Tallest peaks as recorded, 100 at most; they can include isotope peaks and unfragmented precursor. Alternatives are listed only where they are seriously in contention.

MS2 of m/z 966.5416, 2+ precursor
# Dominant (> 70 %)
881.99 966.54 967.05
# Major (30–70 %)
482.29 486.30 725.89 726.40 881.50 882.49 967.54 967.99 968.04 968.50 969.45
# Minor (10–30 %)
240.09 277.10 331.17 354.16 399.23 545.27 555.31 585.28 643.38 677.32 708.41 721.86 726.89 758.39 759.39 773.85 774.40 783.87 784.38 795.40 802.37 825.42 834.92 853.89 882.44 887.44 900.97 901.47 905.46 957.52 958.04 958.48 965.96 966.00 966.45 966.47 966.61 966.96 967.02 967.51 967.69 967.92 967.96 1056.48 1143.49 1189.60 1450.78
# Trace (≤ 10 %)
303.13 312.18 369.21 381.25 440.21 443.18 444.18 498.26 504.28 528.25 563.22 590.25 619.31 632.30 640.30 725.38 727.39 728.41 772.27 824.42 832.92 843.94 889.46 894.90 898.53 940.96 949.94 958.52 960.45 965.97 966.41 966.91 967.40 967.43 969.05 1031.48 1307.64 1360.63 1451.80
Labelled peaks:
- y4, 486.30
- y8, 898.53
- y13, 1450.78
- y13++, 725.89
- y16++ +PLT, 881.50
- b4, 381.25
- b5 +T, 482.29
- b9-NH3, 889.46
- precursor-H2O++, 957.52
- precursor-NH3++, 958.04
- precursor++, 966.54
- y13++ 13C, 726.40
- y16++ 13C, 881.99
- y16++ 13C2, 882.49
First choice: GIPLTPQQAQELGIPLTR, 90%
Cleavages seen: 5 of 17 | Observed mass: 1931.069 Da | Stretches of unproven order: G1-I2, P3-L4, P6-Q10, E11-I14, P15-R18

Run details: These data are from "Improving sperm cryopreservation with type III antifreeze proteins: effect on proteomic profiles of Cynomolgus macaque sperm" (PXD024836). Conditions of this sample: organism: Macaca fascicularis; material: sperm. Proteins were digested with trypsin. Acquisition was done on timsTOF Pro.